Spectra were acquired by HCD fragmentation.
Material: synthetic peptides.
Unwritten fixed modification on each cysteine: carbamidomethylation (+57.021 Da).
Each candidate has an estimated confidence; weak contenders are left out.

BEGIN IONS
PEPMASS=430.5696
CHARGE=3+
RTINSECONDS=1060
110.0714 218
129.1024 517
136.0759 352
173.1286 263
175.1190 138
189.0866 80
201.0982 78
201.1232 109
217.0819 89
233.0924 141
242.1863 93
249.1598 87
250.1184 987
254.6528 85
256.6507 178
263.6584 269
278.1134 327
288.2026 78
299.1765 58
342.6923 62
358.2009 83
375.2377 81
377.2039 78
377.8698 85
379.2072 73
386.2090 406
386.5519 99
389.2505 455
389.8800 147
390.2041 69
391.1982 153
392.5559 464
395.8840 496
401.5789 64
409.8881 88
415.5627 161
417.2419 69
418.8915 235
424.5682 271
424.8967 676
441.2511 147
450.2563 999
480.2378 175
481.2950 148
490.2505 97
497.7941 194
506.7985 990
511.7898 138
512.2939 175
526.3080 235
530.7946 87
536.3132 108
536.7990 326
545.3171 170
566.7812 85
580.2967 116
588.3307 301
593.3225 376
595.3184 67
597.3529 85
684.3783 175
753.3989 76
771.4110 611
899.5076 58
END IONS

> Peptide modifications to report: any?
No, nothing to report.

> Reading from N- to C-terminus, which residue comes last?
Arginine, i.e. R.

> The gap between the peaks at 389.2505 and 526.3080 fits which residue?
Between the peaks lies a gap of 137.0575, matching histidine (H), for which the residue mass is 137.0589.

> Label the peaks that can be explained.
y8^2 450.26
y9^2 506.80
a2 250.12
parent-NH3^3 424.90
y7 771.41
y10^3 392.56
y3 389.25
y7^2 386.21
immonium Y 136.08
b2 278.11
y10^2 588.33
parent-H2O^3 424.57
y4^2 263.66
y4 526.31
immonium H 110.07
y9-H2O^2 497.79
y6 684.38
b3 391.20
y8-H2O^2 441.25
y1 175.12
internal IK 242.19
y5 597.35
y4-H2O^2 254.65
y2 288.20
y7-H2O^2 377.20
y7-H2O 753.40
y6^2 342.69
y8 899.51
y5^2 299.18

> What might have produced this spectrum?
1. NYIKSSAHTLR [99%]